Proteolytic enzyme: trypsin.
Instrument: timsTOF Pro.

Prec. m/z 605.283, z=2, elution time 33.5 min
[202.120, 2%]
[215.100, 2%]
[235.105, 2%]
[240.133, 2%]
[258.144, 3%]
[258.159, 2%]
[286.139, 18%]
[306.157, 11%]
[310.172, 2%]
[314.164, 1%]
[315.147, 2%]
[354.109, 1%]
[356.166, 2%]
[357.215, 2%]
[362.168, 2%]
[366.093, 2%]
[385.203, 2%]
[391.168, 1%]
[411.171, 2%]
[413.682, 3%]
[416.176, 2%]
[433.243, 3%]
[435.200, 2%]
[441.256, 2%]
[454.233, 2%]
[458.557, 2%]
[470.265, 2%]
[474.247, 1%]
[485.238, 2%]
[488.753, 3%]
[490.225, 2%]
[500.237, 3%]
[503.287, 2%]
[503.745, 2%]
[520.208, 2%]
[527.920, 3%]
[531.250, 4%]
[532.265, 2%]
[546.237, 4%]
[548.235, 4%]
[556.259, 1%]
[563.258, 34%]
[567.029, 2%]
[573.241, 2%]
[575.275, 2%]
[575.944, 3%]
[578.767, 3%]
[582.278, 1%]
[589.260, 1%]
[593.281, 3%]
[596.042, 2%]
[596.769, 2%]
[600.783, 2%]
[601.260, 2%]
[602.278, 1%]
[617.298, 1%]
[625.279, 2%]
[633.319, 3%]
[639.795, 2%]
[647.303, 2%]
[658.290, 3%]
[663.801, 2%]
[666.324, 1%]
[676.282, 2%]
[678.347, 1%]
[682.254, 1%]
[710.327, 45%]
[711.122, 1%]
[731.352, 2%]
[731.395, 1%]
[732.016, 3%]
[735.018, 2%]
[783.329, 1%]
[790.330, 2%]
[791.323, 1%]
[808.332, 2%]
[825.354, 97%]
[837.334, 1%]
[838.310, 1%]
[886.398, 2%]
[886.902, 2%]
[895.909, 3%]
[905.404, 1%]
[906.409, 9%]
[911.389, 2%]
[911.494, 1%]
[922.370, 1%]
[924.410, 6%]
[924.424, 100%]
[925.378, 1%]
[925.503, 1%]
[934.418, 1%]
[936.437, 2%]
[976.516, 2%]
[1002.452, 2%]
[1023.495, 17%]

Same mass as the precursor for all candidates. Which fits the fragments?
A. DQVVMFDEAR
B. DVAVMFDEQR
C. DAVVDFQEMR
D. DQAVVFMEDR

C (DAVVDFQEMR).

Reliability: 99%
Annotation:
mz,ion
215.100,internal VD
258.144,a3
286.139,b3
306.157,y2
357.215,a4
362.168,internal VDF
385.203,b4
435.200,y3
490.225,internal VDFQ
500.237,b5
546.237,y4-NH3
563.258,y4
596.769,parent-NH3++
647.303,b6
710.327,y5
808.332,y6-NH3
825.354,y6
886.398,b8-H2O
906.409,y7-H2O
924.424,y7
1023.495,y8